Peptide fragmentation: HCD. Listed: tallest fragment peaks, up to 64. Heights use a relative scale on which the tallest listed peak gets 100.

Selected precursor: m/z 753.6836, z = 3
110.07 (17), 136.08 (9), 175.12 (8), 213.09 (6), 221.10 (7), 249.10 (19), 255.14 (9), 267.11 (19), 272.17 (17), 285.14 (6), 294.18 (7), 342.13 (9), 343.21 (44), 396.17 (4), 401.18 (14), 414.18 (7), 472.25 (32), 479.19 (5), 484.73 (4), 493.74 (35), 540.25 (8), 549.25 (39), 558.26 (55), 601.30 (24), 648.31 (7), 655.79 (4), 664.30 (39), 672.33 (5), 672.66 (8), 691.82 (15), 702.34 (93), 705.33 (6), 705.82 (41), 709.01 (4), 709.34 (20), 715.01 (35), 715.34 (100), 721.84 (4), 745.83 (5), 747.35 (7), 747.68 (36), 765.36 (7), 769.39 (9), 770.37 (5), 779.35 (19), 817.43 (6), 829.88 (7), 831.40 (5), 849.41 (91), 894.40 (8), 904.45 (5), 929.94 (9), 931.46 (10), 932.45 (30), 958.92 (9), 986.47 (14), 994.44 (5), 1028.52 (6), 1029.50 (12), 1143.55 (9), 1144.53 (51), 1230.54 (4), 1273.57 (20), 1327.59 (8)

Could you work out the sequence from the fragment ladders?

From precursor m/z 753.6836 and charge 3+, the neutral mass comes to 2258.029 Da.

With water plus a proton (19.018) as the starting point, the y ladder from the C-terminus reads:
y1 175.12: +156.10 = R
y2 272.17: +97.05 = P
y3 343.21: +71.04 = A
y4 472.25: +129.04 = E
y5 601.30: +129.05 = E
y6 702.34: +101.04 = T
y7 849.41: +147.07 = F
y8 986.47: +137.06 = H
y10 1230.54: +244.07 = possibly D + E, or M(+15.99) + P (order not shown)
y11 1327.59: +97.05 = P
Spacing between the final y ion and MH+: 931.45 = a gap, left open

b ladder as read from the N-terminus, with a proton (1.007) as the base:
b ion 401.18: +400.17 = a gap, left open
b ion 769.39: +368.21 = a gap, left open
b ion 932.45: +163.06 = Y
b ion 1029.50: +97.05 = P
b ion 1144.53: +115.03 = D
b ion 1273.57: +129.04 = E

The steps fix (400.17 Da)(368.21 Da)YPDEHFTEEAPR, where a mass stands for residues that they leave open.

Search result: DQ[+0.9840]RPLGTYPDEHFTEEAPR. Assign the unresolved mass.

DQ[+0.9840]R accounts for the 400.17 gap (calc. 400.171).
PLGT accounts for the 368.21 gap (calc. 368.206).
Total: 2258.024 Da calculated, 2258.029 Da from the precursor.

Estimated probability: 99%
Labelled peaks:
imm(H) 110.07
imm(Y) 136.08
y1 175.12
int. PD 213.09
int. EH-H2O 249.10
y2-NH3 255.14
int. EH 267.11
y2 272.17
int. HF 285.14
int. PDE 342.13
y3 343.21
int. EHF-H2O 396.17
b3 401.18
int. EHF 414.18
y4 472.25
int. PDEH 479.19
y8-H2O 2+ 484.73
y8 2+ 493.74
y9-H2O 2+ 549.25
y9 2+ 558.26
y5 601.30
y11 2+ 664.30
y17 3+ 672.33
y17 3+ 13C 672.66
y6 702.34
b12 2+ 705.82
y18 3+ 715.34
y12 2+ 745.83
precursor-H2O 3+ 747.68
b7 769.39
b13 2+ 779.35
b14 2+ 829.88
y7-H2O 831.40
y7 849.41
b15 2+ 894.40
a8 904.45
y16 2+ 929.94
b8 932.45
b16 2+ 958.92
y8 986.47
b17 2+ 994.44
b9 1029.50
b10 1144.53
y10 1230.54
b11 1273.57
y11 1327.59